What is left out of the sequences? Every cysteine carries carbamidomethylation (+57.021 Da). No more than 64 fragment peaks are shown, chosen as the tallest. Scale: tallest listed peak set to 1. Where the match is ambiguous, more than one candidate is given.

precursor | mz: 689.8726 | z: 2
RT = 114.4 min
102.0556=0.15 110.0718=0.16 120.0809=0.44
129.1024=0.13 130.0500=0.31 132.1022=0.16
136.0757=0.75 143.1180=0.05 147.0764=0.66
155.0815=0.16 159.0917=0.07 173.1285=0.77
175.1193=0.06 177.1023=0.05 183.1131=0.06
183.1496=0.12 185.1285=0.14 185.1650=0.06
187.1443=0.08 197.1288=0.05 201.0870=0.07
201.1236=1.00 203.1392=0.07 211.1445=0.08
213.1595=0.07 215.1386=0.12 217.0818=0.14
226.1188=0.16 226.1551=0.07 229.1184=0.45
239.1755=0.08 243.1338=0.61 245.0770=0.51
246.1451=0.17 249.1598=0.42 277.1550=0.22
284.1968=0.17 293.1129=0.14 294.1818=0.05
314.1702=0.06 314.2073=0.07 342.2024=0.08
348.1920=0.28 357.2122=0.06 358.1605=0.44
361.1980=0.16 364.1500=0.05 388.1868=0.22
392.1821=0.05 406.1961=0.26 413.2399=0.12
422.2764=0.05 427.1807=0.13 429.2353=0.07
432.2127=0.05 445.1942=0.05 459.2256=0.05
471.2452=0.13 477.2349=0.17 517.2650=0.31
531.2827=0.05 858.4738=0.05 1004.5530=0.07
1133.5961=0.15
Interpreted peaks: 147.08 is y1 +Q; 246.15 is y2 +V; 226.16 is b2 +KP; 422.28 is b4 +PV; 1004.55 is b9; 1133.60 is b10 +E; 130.05 is y1-NH3; 229.12 is y2-NH3; 358.16 is y3-NH3; 294.18 is PPV internal; 102.06 is E immonium; 159.09 is W immonium
Candidate: KPPVPLDWAEVQ (prob. 80%) / anything else (prob. 20%)

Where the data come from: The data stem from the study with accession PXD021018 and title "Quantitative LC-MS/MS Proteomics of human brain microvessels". The sample was obtained from Homo sapiens. Sample conditions: material: brain microvessels; extract: tryptic peptides (FASP). Protein cleavage by trypsin. MS/MS on Q Exactive HF, fragmentation by HCD.